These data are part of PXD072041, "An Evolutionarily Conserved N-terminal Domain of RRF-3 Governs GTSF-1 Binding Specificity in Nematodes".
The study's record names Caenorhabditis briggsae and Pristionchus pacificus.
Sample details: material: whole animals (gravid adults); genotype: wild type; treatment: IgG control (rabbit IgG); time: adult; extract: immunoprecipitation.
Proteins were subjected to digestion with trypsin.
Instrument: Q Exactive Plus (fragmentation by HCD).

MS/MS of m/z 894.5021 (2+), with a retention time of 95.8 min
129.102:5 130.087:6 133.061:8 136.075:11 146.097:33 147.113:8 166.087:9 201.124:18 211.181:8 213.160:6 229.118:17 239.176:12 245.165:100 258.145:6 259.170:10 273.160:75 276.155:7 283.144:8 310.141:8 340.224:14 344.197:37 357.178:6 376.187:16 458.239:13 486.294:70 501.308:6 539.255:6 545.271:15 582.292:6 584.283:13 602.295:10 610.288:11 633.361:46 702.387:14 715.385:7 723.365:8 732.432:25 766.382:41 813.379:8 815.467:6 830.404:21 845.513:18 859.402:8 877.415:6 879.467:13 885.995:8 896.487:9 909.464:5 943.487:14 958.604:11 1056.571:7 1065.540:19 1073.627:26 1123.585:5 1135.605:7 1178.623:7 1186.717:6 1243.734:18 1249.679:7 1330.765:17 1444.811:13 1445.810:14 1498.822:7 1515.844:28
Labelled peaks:
129.10  y1-H2O
130.09  y1-NH3
147.11  y1
201.12  int LD-CO
213.16  int IV
229.12  int LD
245.17  a2
258.15  y2-H2O
273.16  b2
276.16  y2
344.20  b3
458.24  b4
486.29  y4
545.27  b5
584.28  b6-H2O
602.30  b6
633.36  y5
715.39  b7
732.43  y6
813.38  b8-NH3
830.40  b8
845.51  y7
886.00  p-NH3++
943.49  b9
958.60  y8
1056.57  b10
1073.63  y9
1186.72  y10
1243.73  y11
1330.77  y12
1444.81  y13
1445.81  y13 isotope
1498.82  y14-NH3
1515.84  y14
What it could be:
1) [Delta:H(2)C(2)]-VFANSGLDLIVFPLEK: 0.85
2) none of these: 0.15
PTMs: an acetaldehyde adduct on the N-terminus
Calculated mass: 1786.9869 Da
Matched intensity: 68%
Bonds covered: 13 of 15
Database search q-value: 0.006
Residues the ladder does not order: V1-F2, P13-L14